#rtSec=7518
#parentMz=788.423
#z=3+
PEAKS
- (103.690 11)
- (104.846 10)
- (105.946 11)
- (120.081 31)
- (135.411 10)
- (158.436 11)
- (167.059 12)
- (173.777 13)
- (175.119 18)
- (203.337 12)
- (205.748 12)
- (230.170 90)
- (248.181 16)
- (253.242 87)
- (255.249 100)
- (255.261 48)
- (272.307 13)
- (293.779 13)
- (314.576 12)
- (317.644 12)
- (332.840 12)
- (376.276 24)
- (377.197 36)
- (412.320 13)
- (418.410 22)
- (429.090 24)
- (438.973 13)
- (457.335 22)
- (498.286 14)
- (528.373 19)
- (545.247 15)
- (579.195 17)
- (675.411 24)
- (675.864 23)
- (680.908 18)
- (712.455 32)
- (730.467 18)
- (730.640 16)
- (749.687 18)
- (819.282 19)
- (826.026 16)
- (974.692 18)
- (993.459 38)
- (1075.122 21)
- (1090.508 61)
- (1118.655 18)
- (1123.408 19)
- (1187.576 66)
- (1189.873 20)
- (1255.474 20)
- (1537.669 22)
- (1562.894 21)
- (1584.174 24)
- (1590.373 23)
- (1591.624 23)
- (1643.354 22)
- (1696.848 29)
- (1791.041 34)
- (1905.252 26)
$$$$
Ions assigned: [(175.119, "y1"), (377.197, "y3"), (1187.576, "y11"), (457.335, "b2"), (528.373, "b3"), (730.467, "b5"), (712.455, "b5-18"), (120.081, "imm(F)"), (230.170, "tag ion")]
Proposed peptide: (tmt)-KVATTLFGEPPSATIEDAMR
Assignment confidence: 45%
Next best: K(tmt)VATTLFGEPPSATIEDAMR [45%]
These differ only in where the modification sits.

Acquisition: Source species: Cyprinodon variegatus. Conditions of this sample: run type: fraction series; material: liver; sex: male; TMT mix: 5 ethinyl estradiol 100 ng/L pools and 5 solvent control (DMSO) pools; time: 7 days exposure. Digestion: trypsin. The data come from LTQ Orbitrap Elite.